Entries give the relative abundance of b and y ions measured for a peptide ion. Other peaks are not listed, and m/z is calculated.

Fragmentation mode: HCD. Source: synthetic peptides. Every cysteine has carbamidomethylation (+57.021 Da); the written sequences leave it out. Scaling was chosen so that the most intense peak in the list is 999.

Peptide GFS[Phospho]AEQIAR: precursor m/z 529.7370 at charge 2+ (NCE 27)
```text
m/z 175.119 | i 220 | id y1
m/z 205.097 | i 290 | id b2
m/z 244.153 | i 10 | id y4(2+)
m/z 246.156 | i 460 | id y2
m/z 308.674 | i 30 | id y5(2+)
m/z 359.240 | i 380 | id y3
m/z 372.096 | i 170 | id b3
m/z 487.299 | i 959 | id y4
m/z 501.226 | i 30 | id y8(2+)
m/z 572.175 | i 30 | id b5
m/z 616.341 | i 999 | id y5
m/z 687.378 | i 509 | id y6
m/z 854.377 | i 699 | id y7
```

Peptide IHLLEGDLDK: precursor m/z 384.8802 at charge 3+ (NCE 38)
```text
m/z 147.113 | i 250 | id y1
m/z 251.150 | i 999 | id b2
m/z 262.140 | i 410 | id y2
m/z 364.234 | i 849 | id b3
m/z 375.224 | i 160 | id y3
m/z 477.318 | i 30 | id b4
m/z 490.251 | i 50 | id y4
m/z 547.272 | i 90 | id y5
```

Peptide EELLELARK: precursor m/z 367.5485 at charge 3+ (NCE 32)
```text
m/z 147.113 | i 60 | id y1
m/z 187.629 | i 30 | id y3(2+)
m/z 244.171 | i 120 | id y4(2+)
m/z 259.092 | i 70 | id b2
m/z 303.214 | i 90 | id y2
m/z 308.692 | i 70 | id y5(2+)
m/z 365.235 | i 250 | id y6(2+)
m/z 372.177 | i 30 | id b3
m/z 374.251 | i 500 | id y3
m/z 421.777 | i 50 | id y7(2+)
m/z 487.335 | i 839 | id y4
m/z 616.378 | i 999 | id y5
m/z 729.462 | i 260 | id y6
```

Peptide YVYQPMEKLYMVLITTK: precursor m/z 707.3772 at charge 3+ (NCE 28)
```text
m/z 147.113 | i 30 | id y1
m/z 248.160 | i 40 | id y2
m/z 263.139 | i 360 | id b2
m/z 349.208 | i 100 | id y3
m/z 426.202 | i 50 | id b3
m/z 462.292 | i 70 | id y4
m/z 554.261 | i 50 | id b4
m/z 575.376 | i 90 | id y5
m/z 576.792 | i 20 | id b9(2+)
m/z 605.367 | i 20 | id y10(2+)
m/z 658.323 | i 20 | id b10(2+)
m/z 669.889 | i 20 | id y11(2+)
m/z 674.445 | i 90 | id y6
m/z 735.409 | i 40 | id y12(2+)
m/z 783.935 | i 999 | id y13(2+)
m/z 805.485 | i 130 | id y7
m/z 847.965 | i 50 | id y14(2+)
m/z 929.496 | i 699 | id y15(2+)
m/z 968.549 | i 110 | id y8
m/z 979.031 | i 80 | id y16(2+)
m/z 1081.633 | i 50 | id y9
m/z 1152.576 | i 30 | id b9
m/z 1209.728 | i 30 | id y10
m/z 1338.770 | i 20 | id y11
m/z 1566.863 | i 50 | id y13
```

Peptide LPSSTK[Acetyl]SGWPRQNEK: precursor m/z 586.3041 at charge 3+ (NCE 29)
```text
m/z 147.113 | i 147 | id y1
m/z 211.144 | i 115 | id b2
m/z 298.176 | i 16 | id b3
m/z 386.209 | i 33 | id y6(2+)
m/z 507.759 | i 33 | id y8(2+)
m/z 551.275 | i 115 | id y9(2+)
m/z 636.328 | i 131 | id y10(2+)
m/z 686.852 | i 164 | id y11(2+)
m/z 730.368 | i 393 | id y12(2+)
m/z 771.411 | i 213 | id y6
m/z 773.884 | i 999 | id y13(2+)
m/z 822.410 | i 590 | id y14(2+)
m/z 1014.512 | i 66 | id y8
m/z 1101.544 | i 98 | id y9
m/z 1271.649 | i 16 | id y10
```

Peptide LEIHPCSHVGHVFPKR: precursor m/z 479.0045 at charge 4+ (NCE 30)
```text
m/z 175.119 | i 150 | id y1
m/z 200.637 | i 20 | id y3(2+)
m/z 216.139 | i 20 | id y5(3+)
m/z 243.134 | i 250 | id b2
m/z 274.171 | i 60 | id y4(2+)
m/z 303.214 | i 20 | id y2
m/z 323.705 | i 20 | id y5(2+)
m/z 392.235 | i 90 | id y6(2+)
m/z 400.267 | i 410 | id y3
m/z 420.746 | i 90 | id y7(2+)
m/z 423.205 | i 40 | id b11(3+)
m/z 456.228 | i 20 | id b12(3+)
m/z 470.280 | i 60 | id y8(2+)
m/z 474.247 | i 500 | id y12(3+)
m/z 493.277 | i 60 | id b4
m/z 519.933 | i 320 | id y13(3+)
m/z 538.809 | i 60 | id y9(2+)
m/z 547.335 | i 290 | id y4
m/z 557.628 | i 90 | id y14(3+)
m/z 565.774 | i 10 | id b10(2+)
m/z 582.325 | i 60 | id y10(2+)
m/z 600.642 | i 270 | id y15(3+)
m/z 634.304 | i 190 | id b11(2+)
m/z 646.404 | i 140 | id y5
m/z 662.341 | i 120 | id y11(2+)
m/z 683.838 | i 40 | id b12(2+)
m/z 710.867 | i 999 | id y12(2+)
m/z 783.462 | i 20 | id y6
m/z 840.484 | i 130 | id y7
m/z 939.552 | i 20 | id y8
```

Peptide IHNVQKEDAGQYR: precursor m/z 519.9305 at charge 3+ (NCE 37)
```text
m/z 175.119 | i 170 | id y1
m/z 251.150 | i 729 | id b2
m/z 338.182 | i 110 | id y2
m/z 365.193 | i 270 | id b3
m/z 425.233 | i 10 | id b7(2+)
m/z 464.262 | i 130 | id b4
m/z 466.241 | i 80 | id y3
m/z 482.746 | i 20 | id b8(2+)
m/z 483.736 | i 140 | id y8(2+)
m/z 523.262 | i 519 | id y4
m/z 547.765 | i 40 | id y9(2+)
m/z 592.320 | i 70 | id b5
m/z 594.299 | i 999 | id y5
m/z 597.299 | i 50 | id y10(2+)
m/z 654.321 | i 190 | id y11(2+)
m/z 709.326 | i 879 | id y6
m/z 722.850 | i 100 | id y12(2+)
m/z 838.369 | i 719 | id y7
m/z 966.464 | i 340 | id y8
m/z 1094.522 | i 180 | id y9
m/z 1193.591 | i 40 | id y10
m/z 1307.634 | i 20 | id y11
```

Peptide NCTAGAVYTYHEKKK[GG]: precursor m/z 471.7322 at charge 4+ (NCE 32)
```text
m/z 261.156 | i 120 | id y1
m/z 275.081 | i 120 | id b2
m/z 376.129 | i 30 | id b3
m/z 389.251 | i 80 | id y2
m/z 392.227 | i 220 | id y5(2+)
m/z 404.212 | i 30 | id y8(3+)
m/z 447.166 | i 20 | id b4
m/z 473.759 | i 210 | id y6(2+)
m/z 504.187 | i 110 | id b5
m/z 517.346 | i 90 | id y3
m/z 524.283 | i 430 | id y7(2+)
m/z 575.224 | i 160 | id b6
m/z 605.814 | i 999 | id y8(2+)
m/z 646.388 | i 140 | id y4
m/z 655.349 | i 160 | id y9(2+)
m/z 674.293 | i 20 | id b7
m/z 690.867 | i 40 | id y10(2+)
m/z 719.378 | i 110 | id y11(2+)
m/z 754.896 | i 30 | id y12(2+)
m/z 783.447 | i 180 | id y5
m/z 946.510 | i 60 | id y6
m/z 1047.558 | i 30 | id y7
m/z 1210.621 | i 10 | id y8
```

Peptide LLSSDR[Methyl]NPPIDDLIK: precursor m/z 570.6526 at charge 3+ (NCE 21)
```text
m/z 227.175 | i 150 | id b2
m/z 400.717 | i 20 | id b7(2+)
m/z 449.243 | i 10 | id b8(2+)
m/z 455.766 | i 60 | id y8(2+)
m/z 698.875 | i 50 | id y12(2+)
m/z 742.391 | i 999 | id y13(2+)
m/z 798.933 | i 100 | id y14(2+)
m/z 800.426 | i 30 | id b7
m/z 813.472 | i 30 | id y7
```

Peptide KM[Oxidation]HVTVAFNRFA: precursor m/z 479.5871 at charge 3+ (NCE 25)
```text
m/z 237.123 | i 20 | id y2
m/z 256.636 | i 40 | id b4(2+)
m/z 307.160 | i 420 | id b5(2+)
m/z 327.672 | i 120 | id y5(2+)
m/z 356.694 | i 290 | id b6(2+)
m/z 363.190 | i 80 | id y6(2+)
m/z 392.213 | i 380 | id b7(2+)
m/z 393.224 | i 60 | id y3
m/z 412.724 | i 60 | id y7(2+)
m/z 413.197 | i 150 | id b3
m/z 463.248 | i 20 | id y8(2+)
m/z 465.747 | i 60 | id b8(2+)
m/z 507.267 | i 390 | id y4
m/z 512.265 | i 140 | id b4
m/z 600.819 | i 20 | id b10(2+)
m/z 613.313 | i 210 | id b5
m/z 654.336 | i 859 | id y5
m/z 654.830 | i 20 | id y11(2+)
m/z 712.381 | i 120 | id b6
m/z 725.373 | i 999 | id y6
m/z 783.418 | i 80 | id b7
m/z 824.441 | i 350 | id y7
m/z 925.489 | i 90 | id y8
```

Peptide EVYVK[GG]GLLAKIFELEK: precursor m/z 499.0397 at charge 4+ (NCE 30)
```text
m/z 147.113 | i 170 | id y1
m/z 229.118 | i 140 | id b2
m/z 276.155 | i 80 | id y2
m/z 364.222 | i 20 | id y9(3+)
m/z 389.239 | i 110 | id y3
m/z 389.721 | i 30 | id y6(2+)
m/z 392.182 | i 60 | id b3
m/z 453.768 | i 260 | id y7(2+)
m/z 489.287 | i 390 | id y8(2+)
m/z 501.636 | i 290 | id y12(3+)
m/z 518.282 | i 130 | id y4
m/z 534.659 | i 230 | id y13(3+)
m/z 545.829 | i 789 | id y9(2+)
m/z 589.013 | i 270 | id y14(3+)
m/z 602.371 | i 190 | id y10(2+)
m/z 630.882 | i 999 | id y11(2+)
m/z 665.350 | i 380 | id y5
m/z 751.951 | i 240 | id y12(2+)
m/z 778.435 | i 450 | id y6
m/z 801.485 | i 50 | id y13(2+)
m/z 906.529 | i 190 | id y7
m/z 977.567 | i 170 | id y8
```

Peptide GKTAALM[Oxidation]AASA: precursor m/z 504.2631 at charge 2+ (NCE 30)
```text
m/z 177.087 | i 999 | id y2
m/z 186.124 | i 220 | id b2
m/z 248.124 | i 60 | id y3
m/z 287.171 | i 50 | id b3
m/z 319.161 | i 40 | id y4
m/z 345.186 | i 350 | id b7(2+)
m/z 358.208 | i 130 | id b4
m/z 380.705 | i 250 | id b8(2+)
m/z 416.223 | i 80 | id b9(2+)
m/z 429.246 | i 90 | id b5
m/z 459.739 | i 90 | id b10(2+)
m/z 466.197 | i 60 | id y5
m/z 542.330 | i 180 | id b6
m/z 689.365 | i 240 | id b7
m/z 760.402 | i 400 | id b8
m/z 831.439 | i 340 | id b9
m/z 918.471 | i 40 | id b10
```

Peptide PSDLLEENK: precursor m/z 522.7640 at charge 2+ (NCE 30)
```text
m/z 147.113 | i 160 | id y1
m/z 185.092 | i 270 | id b2
m/z 261.156 | i 270 | id y2
m/z 300.119 | i 390 | id b3
m/z 390.198 | i 130 | id y3
m/z 413.203 | i 280 | id b4
m/z 519.241 | i 290 | id y4
m/z 526.287 | i 120 | id b5
m/z 632.325 | i 370 | id y5
m/z 655.330 | i 90 | id b6
m/z 745.409 | i 230 | id y6
m/z 784.372 | i 80 | id b7
m/z 860.436 | i 559 | id y7
m/z 947.468 | i 999 | id y8
```